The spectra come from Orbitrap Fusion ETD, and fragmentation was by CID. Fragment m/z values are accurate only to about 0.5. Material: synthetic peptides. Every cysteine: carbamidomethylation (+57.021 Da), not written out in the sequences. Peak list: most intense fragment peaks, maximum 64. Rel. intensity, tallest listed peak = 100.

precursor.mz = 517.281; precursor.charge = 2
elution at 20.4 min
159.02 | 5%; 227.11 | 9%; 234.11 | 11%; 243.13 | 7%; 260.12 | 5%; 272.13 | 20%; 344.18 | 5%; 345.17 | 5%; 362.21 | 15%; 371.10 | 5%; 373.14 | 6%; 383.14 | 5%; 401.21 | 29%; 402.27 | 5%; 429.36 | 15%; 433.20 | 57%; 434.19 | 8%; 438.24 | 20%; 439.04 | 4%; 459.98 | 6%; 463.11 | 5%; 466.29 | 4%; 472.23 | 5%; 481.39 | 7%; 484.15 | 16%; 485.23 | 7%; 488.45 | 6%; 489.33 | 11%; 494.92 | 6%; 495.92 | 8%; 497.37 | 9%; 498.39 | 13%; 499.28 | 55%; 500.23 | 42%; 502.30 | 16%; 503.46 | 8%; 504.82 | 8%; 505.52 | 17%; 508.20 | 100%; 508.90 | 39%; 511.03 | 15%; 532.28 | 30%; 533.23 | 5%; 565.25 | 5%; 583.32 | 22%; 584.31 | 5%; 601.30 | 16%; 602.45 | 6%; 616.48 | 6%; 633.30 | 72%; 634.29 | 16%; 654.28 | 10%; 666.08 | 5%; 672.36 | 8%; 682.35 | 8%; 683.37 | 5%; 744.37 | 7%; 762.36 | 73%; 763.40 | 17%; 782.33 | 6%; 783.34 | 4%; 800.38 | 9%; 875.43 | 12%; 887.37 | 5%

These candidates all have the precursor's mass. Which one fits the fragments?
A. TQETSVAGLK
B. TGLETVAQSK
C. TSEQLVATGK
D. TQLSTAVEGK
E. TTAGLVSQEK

B, that is, TGLETVAQSK. The counts of b and y ions that match are 5 for A, 17 for B, 2 for C, 5 for D and 2 for E.

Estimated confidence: 99%
Peak labels: y2 +SK (234.11), y3 +Q (362.21), y4 +A (433.20), y5 +V (532.28), y6 +T (633.30), y7 +E (762.36), y8 +L (875.43), y8++ (438.24), b2 +TG (159.02), b3 +L (272.13), b4 +E (401.21), b5 +T (502.30), b6 +V (601.30), b7 +A (672.36), b8 +Q (800.38), b9 +S (887.37), y3-H2O (344.18), y7-H2O (744.37), y8-H2O++ (429.36), b4-H2O (383.14), b5-H2O (484.15), b6-H2O (583.32), b7-H2O (654.28), b8-H2O (782.33), a4 (373.14), precursor-H2O++ (508.20), b4 13C (402.27), y4 13C (434.19), y5 13C (533.23), b6-H2O 13C (584.31), b6 13C (602.45), y6 13C (634.29), y7 13C (763.40)